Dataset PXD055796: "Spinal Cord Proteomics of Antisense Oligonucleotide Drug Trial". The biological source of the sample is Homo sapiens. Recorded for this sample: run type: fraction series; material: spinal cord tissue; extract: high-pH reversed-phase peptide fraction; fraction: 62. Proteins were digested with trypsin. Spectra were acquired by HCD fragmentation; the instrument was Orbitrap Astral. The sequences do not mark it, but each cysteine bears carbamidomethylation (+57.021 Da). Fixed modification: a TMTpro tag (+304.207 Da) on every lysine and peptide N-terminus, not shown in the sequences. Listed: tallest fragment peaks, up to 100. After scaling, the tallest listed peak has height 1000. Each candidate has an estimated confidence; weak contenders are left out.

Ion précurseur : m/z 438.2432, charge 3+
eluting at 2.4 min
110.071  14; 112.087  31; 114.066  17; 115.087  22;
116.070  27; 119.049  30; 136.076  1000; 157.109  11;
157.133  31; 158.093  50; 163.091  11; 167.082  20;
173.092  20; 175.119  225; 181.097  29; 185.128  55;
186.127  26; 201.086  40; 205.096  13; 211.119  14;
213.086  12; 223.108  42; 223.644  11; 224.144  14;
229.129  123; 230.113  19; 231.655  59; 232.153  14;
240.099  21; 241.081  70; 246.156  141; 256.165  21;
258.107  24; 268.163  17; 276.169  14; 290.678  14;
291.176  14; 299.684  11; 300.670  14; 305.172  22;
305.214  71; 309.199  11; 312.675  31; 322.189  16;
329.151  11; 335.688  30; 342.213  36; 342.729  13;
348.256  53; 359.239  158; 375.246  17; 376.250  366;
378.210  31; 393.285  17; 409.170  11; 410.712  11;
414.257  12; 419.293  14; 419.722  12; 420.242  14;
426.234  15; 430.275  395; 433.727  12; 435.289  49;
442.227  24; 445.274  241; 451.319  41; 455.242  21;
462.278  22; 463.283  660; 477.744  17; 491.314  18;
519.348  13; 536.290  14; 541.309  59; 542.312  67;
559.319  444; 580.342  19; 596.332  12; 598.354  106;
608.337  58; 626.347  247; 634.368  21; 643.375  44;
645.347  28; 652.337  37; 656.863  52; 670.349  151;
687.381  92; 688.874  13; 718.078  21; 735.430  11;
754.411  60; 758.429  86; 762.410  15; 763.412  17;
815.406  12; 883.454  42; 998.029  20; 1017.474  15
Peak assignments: 112.087 is R-NH3 immonium | 136.076 is Y immonium | 157.109 is y1-H2O+ | 157.133 is AL-CO internal | 158.093 is y1-NH3+ | 173.092 is EA-CO internal | 175.119 is y1+ | 185.128 is AL internal | 201.086 is EA internal | 229.129 is y2-NH3+ | 230.113 is QE-CO internal | 240.099 is QE-H2O internal | 246.156 is y2+ | 256.165 is ALA internal | 258.107 is QE internal | 305.214 is whole tag | 342.213 is y3-NH3+ | 348.256 is a1+ | 359.239 is y3+ | 376.250 is b1+ | 430.275 is y4+ | 435.289 is a2+ | 442.227 is QEAL internal | 445.274 is b2-H2O+ | 463.283 is b2+ | 541.309 is y5-H2O+ | 559.319 is y5+ | 598.354 is a3+ | 608.337 is b3-H2O+ | 626.347 is b3+ | 656.863 is precursor++ | 670.349 is y6-NH3+ | 687.381 is y6+ | 754.411 is b4+ | 883.454 is b5+
Proposed peptide: ASYQEALAR
How sure: firm
Elemental formula: C51[13C]7H94N14[15N]2O18
Precursor mass error: -2.3 ppm
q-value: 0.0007
Protein's organism: Homo sapiens
Observed mass: 1311.708 Da
Specificity: one end was not made by the enzyme
Order not fixed by the main ion series: none